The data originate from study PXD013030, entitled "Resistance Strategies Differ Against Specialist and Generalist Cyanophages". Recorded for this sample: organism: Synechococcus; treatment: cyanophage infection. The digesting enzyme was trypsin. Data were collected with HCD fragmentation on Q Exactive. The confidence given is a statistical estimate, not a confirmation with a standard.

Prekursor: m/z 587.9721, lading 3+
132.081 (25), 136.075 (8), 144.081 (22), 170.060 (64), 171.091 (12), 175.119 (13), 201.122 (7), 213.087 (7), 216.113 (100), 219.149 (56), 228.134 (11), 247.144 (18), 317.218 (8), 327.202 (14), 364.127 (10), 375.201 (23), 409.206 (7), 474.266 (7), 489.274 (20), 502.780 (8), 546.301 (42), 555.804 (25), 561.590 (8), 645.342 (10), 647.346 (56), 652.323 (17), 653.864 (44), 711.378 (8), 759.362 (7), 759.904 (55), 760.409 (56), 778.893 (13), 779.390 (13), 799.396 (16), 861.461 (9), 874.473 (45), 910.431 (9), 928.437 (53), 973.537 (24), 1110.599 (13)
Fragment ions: nothing assigned
Proposed sequence: unidentified
Observed mass: 1760.894 Da